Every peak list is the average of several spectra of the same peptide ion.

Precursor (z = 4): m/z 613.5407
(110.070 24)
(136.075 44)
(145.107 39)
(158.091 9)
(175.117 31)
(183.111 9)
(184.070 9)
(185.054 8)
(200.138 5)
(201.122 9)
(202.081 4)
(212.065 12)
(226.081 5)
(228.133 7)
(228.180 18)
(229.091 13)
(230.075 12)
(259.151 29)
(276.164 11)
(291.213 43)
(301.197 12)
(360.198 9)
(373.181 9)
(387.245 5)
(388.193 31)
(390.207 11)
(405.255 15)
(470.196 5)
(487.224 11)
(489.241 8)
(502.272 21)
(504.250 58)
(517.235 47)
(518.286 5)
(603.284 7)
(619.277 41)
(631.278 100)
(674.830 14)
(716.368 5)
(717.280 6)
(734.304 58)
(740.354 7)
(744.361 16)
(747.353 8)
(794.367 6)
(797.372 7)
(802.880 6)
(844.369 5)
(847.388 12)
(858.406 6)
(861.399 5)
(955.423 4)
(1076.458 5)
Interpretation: (itraq4)-NEENLNNMK(itraq4)NDIDDNNTR (confident, 99%)
Mods: an iTRAQ 4-plex tag on the N-terminus and an iTRAQ 4-plex tag on K9 | Molecular formula: C91[13C]6H159N31[15N]2O39S | Calculated monoisotopic mass: 2450.1336 Da | Share of listed intensity explained: 75% | Stretches of unproven order: N10-D11
Peak annotations: 175.12 y1+ | 276.16 y2+ | 390.21 y3+ | 504.25 y4+ | 619.28 y5+ | 734.30 y6+ | 847.39 y7+ | 1076.46 y9+ | 674.83 y10++ | 740.35 y11++ | 797.37 y12++ | 259.15 b1+ | 388.19 b2+ | 517.24 b3+ | 631.28 b4+ | 744.36 b5+ | 858.41 b6+ | 802.88 b11++ | 158.09 y1-NH3+ | 373.18 y3-NH3+ | 487.22 y4-NH3+ | 717.28 y6-NH3+ | 955.42 b7-NH3+ | 794.37 b11-NH3++ | 360.20 a2+ | 489.24 a3+ | 603.28 a4+ | 716.37 a5+ | 200.14 internal NL-CO | 202.08 internal ND-CO | 228.13 internal NL | 229.09 internal NN | 230.08 internal ND | 387.25 internal K(itraq4)N | 502.27 internal K(itraq4)ND | 518.29 internal NMK(itraq4) | 145.11 whole tag

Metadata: Taxonomy: Plasmodium falciparum. Fragmentation technique: HCD.